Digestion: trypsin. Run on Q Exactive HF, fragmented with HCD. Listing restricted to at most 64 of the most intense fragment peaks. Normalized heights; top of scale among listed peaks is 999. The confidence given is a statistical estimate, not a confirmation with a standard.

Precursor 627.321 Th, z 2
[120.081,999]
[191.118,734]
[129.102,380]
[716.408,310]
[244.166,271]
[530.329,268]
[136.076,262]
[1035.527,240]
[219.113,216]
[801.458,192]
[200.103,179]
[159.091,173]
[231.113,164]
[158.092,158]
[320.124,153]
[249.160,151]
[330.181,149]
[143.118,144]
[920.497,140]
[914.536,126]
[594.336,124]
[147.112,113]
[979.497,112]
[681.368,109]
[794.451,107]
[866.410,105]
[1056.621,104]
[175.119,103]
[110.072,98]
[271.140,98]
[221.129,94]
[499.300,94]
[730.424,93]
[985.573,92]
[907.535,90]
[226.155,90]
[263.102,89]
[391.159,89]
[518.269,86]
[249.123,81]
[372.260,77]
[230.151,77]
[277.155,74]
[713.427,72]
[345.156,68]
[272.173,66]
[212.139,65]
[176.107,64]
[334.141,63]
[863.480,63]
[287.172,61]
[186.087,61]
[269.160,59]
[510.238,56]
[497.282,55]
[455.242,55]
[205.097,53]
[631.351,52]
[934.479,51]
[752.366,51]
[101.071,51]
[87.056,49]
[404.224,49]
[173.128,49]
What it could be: {"AFDGFWGTKPK": "99%"}
Molecular formula: C61H84N14O15
Theoretical neutral mass: 1252.6241 Da
Stretches of unproven order: A1-F2, G7-T8
Peak labels: 147.112 y1 | 244.166 y2 | 372.260 y3 | 530.329 y5 | 716.408 y6 | 863.480 y7 | 920.497 y8 | 1035.527 y9 | 518.269 y9^2 | 219.113 b2 | 334.141 b3 | 391.159 b4 | 129.102 y1-18 | 226.155 y2-18 | 191.118 a2 | 205.097 internal GF | 212.139 internal TK-18 | 230.151 internal TK | 263.102 internal FD | 269.160 internal GTK-18 | 287.172 internal GTK | 320.124 internal FDG | 345.156 internal WGT | 120.081 imm(F) | 159.091 imm(W)